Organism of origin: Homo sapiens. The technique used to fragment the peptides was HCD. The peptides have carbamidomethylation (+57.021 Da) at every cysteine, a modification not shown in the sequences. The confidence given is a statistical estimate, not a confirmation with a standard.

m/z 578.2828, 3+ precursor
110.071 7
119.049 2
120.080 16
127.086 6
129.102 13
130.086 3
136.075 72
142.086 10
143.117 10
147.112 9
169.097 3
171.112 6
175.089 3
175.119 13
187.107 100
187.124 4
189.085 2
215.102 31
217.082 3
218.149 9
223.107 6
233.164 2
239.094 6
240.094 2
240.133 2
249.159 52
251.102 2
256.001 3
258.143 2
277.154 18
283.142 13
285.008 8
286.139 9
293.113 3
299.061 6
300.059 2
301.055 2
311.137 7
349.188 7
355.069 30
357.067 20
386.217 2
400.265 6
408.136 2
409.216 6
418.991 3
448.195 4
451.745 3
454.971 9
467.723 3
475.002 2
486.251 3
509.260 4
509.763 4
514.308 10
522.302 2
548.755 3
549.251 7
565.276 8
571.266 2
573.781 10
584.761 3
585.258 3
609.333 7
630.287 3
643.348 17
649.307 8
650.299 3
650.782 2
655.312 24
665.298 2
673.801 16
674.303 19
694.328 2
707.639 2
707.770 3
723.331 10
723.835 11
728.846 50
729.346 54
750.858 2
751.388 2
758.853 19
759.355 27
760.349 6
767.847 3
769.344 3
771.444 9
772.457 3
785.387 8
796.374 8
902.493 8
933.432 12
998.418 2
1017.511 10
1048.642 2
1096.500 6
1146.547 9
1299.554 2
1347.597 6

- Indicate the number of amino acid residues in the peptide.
  13 amino acid residues.

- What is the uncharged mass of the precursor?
  1731.827 Da, calculated as (m/z − 1.00728) × 3.

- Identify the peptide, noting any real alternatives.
  YLFYEDMKENPKR (99%)

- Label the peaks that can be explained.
  120.08 [imm F]; 136.08 [imm Y]; 175.12 [y1]; 249.16 [a2]; 277.15 [b2]; 400.27 [y3]; 408.14 [internal YED]; 451.75 [y7 2+]; 509.26 [y8 2+]; 509.76 [y8 2+ iso1]; 514.31 [y4]; 573.78 [y9 2+]; 643.35 [y5]; 655.31 [y10 2+]; 728.85 [y11 2+]; 729.35 [y11 2+ iso1]; 771.44 [y6]; 785.39 [y12 2+]; 902.49 [y7]; 1017.51 [y8]; 1146.55 [y9]
Further peaks fit a co-eluting peptide: DVAVSYYHFYHMAK/3 at m/z 577.60, with 147.11 [y1]; 215.10 [b2]; 218.15 [y2]; 286.14 [b3]; 349.19 [y3]; 486.25 [y4]; 649.31 [y5]; 796.37 [y6]; 933.43 [y7]; 1096.50 [y8]